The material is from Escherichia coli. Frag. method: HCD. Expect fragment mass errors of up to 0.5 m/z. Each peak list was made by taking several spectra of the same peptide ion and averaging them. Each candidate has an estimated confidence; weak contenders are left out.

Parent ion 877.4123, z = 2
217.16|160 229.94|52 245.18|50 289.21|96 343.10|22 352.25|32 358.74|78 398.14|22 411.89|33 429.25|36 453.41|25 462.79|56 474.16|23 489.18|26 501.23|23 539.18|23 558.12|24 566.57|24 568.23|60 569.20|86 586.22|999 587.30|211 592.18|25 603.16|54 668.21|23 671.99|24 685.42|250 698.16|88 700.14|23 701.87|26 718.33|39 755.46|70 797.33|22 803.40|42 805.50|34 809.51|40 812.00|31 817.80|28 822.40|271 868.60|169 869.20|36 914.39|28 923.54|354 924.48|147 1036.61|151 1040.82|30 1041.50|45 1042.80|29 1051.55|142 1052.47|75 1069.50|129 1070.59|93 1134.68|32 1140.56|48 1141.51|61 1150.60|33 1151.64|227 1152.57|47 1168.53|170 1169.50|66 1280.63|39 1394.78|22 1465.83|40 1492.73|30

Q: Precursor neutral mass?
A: Mass (neutral) 1752.810 Da, computed as (m/z − 1.00728) × 2.

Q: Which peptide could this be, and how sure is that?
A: MLDNEDITHVPAENR - almost certain

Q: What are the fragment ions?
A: 289.21 y2 +NR | 489.18 y4 +AE | 685.42 y6 +VP | 822.40 y7 +H | 411.89 y7(2+) | 923.54 y8 +T | 1036.61 y9 +I | 1151.64 y10 +D | 1280.63 y11 +E | 1394.78 y12 +N | 698.16 y12(2+) | 755.46 y13(2+) +D | 812.00 y14(2+) +L | 245.18 b2 +ML | 474.16 b4 +DN | 603.16 b5 +E | 718.33 b6 +D | 1069.50 b9 +ITH | 1168.53 b10 +V | 1465.83 b13 +PAE | 568.23 y5-H2O | 805.50 y7-NH3 | 1134.68 y10-NH3 | 1492.73 y13-NH3 | 914.39 b8-H2O | 1051.55 b9-H2O | 1150.60 b10-H2O | 217.16 a2 | 1041.50 a9 | 1140.56 a10 | 586.22 b5-NH3 or y5 | 868.60 parent-H2O(2+) | 924.48 y8 M+1 | 1070.59 b9 M+1 | 1152.57 y10 M+1 | 1169.50 b10 M+1